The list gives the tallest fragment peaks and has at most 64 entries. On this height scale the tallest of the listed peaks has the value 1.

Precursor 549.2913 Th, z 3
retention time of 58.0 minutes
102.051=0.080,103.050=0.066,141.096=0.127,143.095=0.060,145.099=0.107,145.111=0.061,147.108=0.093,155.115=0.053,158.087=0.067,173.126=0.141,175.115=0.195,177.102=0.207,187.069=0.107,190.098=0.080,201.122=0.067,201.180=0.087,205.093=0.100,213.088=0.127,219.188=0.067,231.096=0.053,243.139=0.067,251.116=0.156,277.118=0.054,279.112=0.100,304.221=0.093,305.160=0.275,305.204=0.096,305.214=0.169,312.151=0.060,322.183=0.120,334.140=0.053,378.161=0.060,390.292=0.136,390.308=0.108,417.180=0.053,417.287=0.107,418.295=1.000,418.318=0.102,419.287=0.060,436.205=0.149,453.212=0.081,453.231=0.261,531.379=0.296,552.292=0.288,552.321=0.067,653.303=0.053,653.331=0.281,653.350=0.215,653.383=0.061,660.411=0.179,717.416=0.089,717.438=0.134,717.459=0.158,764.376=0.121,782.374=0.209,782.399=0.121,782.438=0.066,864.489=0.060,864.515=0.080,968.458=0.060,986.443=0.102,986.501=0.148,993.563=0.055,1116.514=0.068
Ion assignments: {"y1 +R": 175.12, "y2 +F": 322.18, "y3 +M": 453.23, "y4 +V": 552.29, "y5 +T": 653.35, "y6 +E": 782.37, "y8 +GF": 986.50, "b1 +[iTRAQ8plex]-I": 418.30, "b2 +I": 531.38, "b3 +E": 660.41, "b4 +G": 717.44, "b5 +F": 864.52, "b6 +E": 993.56, "y1-NH3": 158.09, "y2-NH3": 305.16, "y3-NH3": 436.21, "y6-H2O": 764.38, "y8-H2O": 968.46, "a1": 390.31, "int(TV-CO)": 173.13, "int(GF-CO)": 177.10, "int(EG)": 187.07, "int(TV)": 201.12, "int(GF)": 205.09, "int(ET-H2O)": 213.09, "int(ET)": 231.10, "int(MF-CO)": 251.12, "int(FE)": 277.12, "int(MF)": 279.11, "int(EGF)": 334.14, "int(FET)": 378.16, "intact tag": 305.21}
Top candidate: [iTRAQ8plex]-IIEGFETVMFR
Confidence: secure, 99%
Mods: an iTRAQ 8-plex tag on the N-terminus
Monoisotopic mass: 1644.8852 Da
Backbone bonds with an ion: 10 of 10
Source protein: HP domain-containing protein (Ahy_A04g020442, A0A445DHP5)
Protein's organism: Arachis hypogaea
Order not fixed by the main ion series: none

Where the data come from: Sample source (organism): Arachis hypogaea. Enzyme: trypsin. Acquisition was done on TripleTOF 5600.